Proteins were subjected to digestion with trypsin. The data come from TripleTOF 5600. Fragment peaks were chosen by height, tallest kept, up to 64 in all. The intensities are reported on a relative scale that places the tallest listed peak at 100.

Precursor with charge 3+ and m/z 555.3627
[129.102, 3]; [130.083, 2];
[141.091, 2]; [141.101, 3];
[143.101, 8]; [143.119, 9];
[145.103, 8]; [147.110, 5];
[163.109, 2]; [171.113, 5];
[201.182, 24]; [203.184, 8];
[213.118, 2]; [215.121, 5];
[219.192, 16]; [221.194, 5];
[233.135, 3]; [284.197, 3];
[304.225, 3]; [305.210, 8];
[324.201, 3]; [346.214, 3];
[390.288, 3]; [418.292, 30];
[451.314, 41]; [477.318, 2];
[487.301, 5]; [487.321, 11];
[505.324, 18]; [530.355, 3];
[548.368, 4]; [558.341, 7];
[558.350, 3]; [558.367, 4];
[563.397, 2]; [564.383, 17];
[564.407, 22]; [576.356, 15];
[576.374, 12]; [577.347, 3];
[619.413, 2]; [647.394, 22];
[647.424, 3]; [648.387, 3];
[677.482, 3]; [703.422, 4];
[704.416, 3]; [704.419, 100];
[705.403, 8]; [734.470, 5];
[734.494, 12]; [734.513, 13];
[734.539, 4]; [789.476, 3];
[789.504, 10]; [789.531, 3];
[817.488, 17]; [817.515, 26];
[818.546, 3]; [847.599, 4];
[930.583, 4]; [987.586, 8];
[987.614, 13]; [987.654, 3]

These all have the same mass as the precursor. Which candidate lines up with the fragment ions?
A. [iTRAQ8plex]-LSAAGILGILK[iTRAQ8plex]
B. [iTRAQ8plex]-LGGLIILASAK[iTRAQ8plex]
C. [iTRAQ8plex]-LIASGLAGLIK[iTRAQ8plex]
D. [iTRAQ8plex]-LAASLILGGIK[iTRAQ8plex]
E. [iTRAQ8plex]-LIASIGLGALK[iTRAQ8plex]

Result: A, [iTRAQ8plex]-LSAAGILGILK[iTRAQ8plex]. Series b and y, matched ions: 13 for A, 2 for B, 7 for C, 4 for D and 3 for E.

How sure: 99%
Identified fragments: 451.314 y1, 564.407 y2, 677.482 y3, 734.513 y4, 847.599 y5, 418.292 b1, 505.324 b2, 576.374 b3, 647.394 b4, 704.419 b5, 817.515 b6, 930.583 b7, 987.614 b8, 487.321 b2-H2O, 558.350 b3-H2O, 548.368 a3, 789.504 a6, 171.113 int(GI), 284.197 int(GIL), 305.210 whole tag